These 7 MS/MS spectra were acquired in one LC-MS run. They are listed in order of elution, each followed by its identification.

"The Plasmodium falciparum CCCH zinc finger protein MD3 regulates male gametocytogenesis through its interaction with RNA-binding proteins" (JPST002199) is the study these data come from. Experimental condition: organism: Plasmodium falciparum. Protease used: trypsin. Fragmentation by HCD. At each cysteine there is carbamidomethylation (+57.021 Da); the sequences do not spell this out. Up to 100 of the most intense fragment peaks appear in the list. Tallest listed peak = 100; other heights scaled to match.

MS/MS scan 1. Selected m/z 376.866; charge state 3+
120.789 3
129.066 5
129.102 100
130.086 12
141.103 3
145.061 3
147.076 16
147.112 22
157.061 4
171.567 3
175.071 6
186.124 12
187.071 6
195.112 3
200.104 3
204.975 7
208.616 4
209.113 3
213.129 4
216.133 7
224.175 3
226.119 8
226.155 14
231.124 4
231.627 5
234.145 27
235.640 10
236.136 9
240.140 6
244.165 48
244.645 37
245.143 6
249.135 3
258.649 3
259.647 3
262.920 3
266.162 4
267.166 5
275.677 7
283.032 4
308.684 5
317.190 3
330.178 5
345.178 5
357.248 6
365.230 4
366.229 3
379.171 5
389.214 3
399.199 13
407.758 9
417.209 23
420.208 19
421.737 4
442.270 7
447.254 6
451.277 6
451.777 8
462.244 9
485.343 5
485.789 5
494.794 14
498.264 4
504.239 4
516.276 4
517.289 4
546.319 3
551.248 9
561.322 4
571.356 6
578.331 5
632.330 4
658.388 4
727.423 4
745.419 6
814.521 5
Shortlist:
#1 KHVNVMGESK (confidence 0.99)
Modifications: none
Calculated monoisotopic mass: 1127.5757 Da
Explained intensity: 35%
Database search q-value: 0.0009
Observed mass: 1127.576 Da
Peak annotations: 129.102 (y1-H2O), 130.086 (y1-NH3), 147.112 (y1), 216.133 (y2-H2O), 231.627 (b4-NH3 2+), 234.145 (y2), 240.140 (b4 2+), 249.135 (b2-NH3), 266.162 (b2), 345.178 (y3-H2O), 365.230 (b3), 420.208 (y4), 462.244 (b4-NH3), 551.248 (y5), 561.322 (b5-NH3)

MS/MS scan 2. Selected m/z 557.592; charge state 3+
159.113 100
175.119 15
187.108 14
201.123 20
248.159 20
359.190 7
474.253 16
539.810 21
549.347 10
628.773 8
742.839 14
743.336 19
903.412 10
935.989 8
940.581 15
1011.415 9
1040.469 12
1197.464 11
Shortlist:
#1 SVDISEHNSNNPETK (confidence 0.90)
Modifications: none
Calculated monoisotopic mass: 1669.7544 Da
Explained intensity: 63%
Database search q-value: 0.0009
Observed mass: 1669.754 Da
Peak annotations: 159.113 (a2), 187.108 (b2), 201.123 (int(IS)), 248.159 (y2), 359.190 (y3-H2O), 474.253 (y4), 628.773 (y11 2+), 903.412 (y8), 1040.469 (y9)

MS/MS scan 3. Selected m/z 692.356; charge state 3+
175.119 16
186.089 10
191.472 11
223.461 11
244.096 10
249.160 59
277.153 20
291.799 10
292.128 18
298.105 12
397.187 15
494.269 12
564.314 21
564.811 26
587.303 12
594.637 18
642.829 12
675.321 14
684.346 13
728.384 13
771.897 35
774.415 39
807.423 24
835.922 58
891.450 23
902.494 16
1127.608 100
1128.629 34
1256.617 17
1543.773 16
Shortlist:
#1 IYQGASAQEPQKAEATNLR (confidence 0.99)
Modifications: none
Calculated monoisotopic mass: 2074.0443 Da
Explained intensity: 71%
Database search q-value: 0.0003
Observed mass: 2074.046 Da
Peak annotations: 175.119 (y1), 186.089 (int(QG)), 249.160 (a2), 277.153 (b2), 292.128 (int(YQ)), 564.314 (y10 2+), 564.811 (y10 2+ iso1), 684.346 (y12-NH3 2+), 728.384 (y13 2+), 771.897 (y14 2+), 774.415 (y7), 807.423 (y15 2+), 835.922 (y16 2+), 891.450 (y17-NH3 2+), 902.494 (y8), 1127.608 (y10)

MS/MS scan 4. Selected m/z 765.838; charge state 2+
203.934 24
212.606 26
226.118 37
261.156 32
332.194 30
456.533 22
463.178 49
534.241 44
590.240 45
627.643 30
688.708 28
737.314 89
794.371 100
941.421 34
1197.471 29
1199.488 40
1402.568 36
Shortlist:
#1 KSGDSDFPYSDANK (confidence 0.90)
Modifications: none
Calculated monoisotopic mass: 1529.6634 Da
Explained intensity: 65%
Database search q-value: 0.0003
Observed mass: 1529.661 Da
Peak annotations: 261.156 (y2), 332.194 (y3), 534.241 (y5), 590.240 (b6), 737.314 (b7), 794.371 (y7), 941.421 (y8), 1199.488 (b11), 1402.568 (y13)

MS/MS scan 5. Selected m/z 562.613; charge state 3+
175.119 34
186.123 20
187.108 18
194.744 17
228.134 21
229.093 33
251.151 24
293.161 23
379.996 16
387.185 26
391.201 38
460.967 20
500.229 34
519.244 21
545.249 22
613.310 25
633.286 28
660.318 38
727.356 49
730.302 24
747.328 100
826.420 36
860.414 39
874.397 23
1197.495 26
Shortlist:
#1 FTHNINVLNNNEEK (confidence 0.99)
Modifications: none
Calculated monoisotopic mass: 1684.8169 Da
Explained intensity: 58%
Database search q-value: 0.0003
Observed mass: 1684.817 Da
Peak annotations: 228.134 (int(NI)), 229.093 (int(NN)), 387.185 (y3-H2O), 500.229 (b4), 519.244 (y4), 613.310 (b5), 633.286 (y5), 727.356 (b6), 730.302 (y6-NH3), 747.328 (y6), 826.420 (b7), 860.414 (y7)

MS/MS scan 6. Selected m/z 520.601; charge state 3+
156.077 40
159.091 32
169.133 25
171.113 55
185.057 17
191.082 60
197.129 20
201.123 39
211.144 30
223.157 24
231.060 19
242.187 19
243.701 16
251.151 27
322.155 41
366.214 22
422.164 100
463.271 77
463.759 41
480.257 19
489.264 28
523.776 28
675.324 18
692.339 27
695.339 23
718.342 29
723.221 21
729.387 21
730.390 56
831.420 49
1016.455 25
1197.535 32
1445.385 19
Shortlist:
#1 GLDDLSKLNDDQVK (confidence 0.90)
Modifications: none
Calculated monoisotopic mass: 1558.7839 Da
Explained intensity: 23%
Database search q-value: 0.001
Observed mass: 1558.781 Da
Peak annotations: 171.113 (b2), 480.257 (y8 2+), 489.264 (y4), 523.776 (y9 2+), 695.339 (y12 2+), 718.342 (y6), 729.387 (b7), 831.420 (y7)

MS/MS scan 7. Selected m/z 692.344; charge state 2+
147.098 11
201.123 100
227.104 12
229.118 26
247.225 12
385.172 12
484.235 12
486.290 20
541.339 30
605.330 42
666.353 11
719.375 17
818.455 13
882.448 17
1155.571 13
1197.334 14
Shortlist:
#1 DISSVYNPIM[Oxidation]TK (confidence 0.90)
Modifications: oxidation on M10
Calculated monoisotopic mass: 1382.6752 Da
Explained intensity: 62%
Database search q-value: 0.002
Observed mass: 1382.673 Da
Peak annotations: 201.123 (a2), 229.118 (b2), 385.172 (b4-H2O), 484.235 (b5-H2O), 605.330 (y5), 719.375 (y6), 1155.571 (y10)